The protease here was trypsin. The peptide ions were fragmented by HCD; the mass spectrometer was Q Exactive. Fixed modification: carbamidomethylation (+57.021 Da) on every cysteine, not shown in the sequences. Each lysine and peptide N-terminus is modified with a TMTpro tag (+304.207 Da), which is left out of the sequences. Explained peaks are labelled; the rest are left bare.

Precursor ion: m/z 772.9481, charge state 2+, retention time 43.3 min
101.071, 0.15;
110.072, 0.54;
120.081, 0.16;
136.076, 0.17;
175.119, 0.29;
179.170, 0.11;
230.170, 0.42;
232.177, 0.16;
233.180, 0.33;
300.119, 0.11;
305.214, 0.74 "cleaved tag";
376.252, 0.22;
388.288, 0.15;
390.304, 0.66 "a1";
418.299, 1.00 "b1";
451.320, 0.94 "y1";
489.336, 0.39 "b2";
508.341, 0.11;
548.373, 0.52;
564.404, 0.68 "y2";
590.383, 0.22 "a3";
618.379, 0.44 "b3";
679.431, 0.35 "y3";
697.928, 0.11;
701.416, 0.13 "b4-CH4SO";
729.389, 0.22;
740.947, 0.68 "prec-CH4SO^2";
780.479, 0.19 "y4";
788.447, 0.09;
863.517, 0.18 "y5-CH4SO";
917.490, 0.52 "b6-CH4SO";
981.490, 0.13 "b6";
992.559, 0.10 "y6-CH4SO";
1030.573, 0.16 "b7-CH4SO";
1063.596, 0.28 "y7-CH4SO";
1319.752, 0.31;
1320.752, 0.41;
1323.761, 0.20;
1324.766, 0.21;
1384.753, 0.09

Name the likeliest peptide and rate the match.
IAEM(+15.99)TDIK
Certainty: 0.99

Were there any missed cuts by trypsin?
No.

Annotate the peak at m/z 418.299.
The annotation at m/z 418.299 is b1, which stands for the first residue (I), charge 1+.

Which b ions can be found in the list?
b1, b2, b3 and b6.

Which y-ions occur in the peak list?
y1, y2, y3 and y4.